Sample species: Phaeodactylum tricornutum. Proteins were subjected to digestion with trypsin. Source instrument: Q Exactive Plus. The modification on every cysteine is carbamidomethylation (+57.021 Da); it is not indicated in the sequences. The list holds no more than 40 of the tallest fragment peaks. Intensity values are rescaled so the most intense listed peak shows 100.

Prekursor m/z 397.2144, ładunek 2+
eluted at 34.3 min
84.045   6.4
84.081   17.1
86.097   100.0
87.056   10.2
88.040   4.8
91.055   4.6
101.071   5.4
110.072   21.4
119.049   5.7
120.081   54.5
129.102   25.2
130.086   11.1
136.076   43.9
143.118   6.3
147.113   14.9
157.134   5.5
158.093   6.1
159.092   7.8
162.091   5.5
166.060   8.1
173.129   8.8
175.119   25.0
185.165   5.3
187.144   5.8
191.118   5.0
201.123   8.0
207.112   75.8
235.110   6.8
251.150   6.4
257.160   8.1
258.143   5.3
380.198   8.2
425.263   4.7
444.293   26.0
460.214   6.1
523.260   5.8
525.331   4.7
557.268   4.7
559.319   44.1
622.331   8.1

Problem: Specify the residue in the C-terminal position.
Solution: Arginine, written R.

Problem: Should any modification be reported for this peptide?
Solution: No, none to report.

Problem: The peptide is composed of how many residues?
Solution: 7 amino acid residues.

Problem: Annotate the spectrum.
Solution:
ion	m/z
y1 +R	175.119
y4 +GLV	444.293
y5 +D	559.319
b2 +SF	235.110
y1-NH3	158.093
y2-NH3	257.160
a2	207.112
immonium L/I	86.097
immonium D	88.040
immonium F	120.081

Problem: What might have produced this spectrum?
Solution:
- SFDGLVR | 95%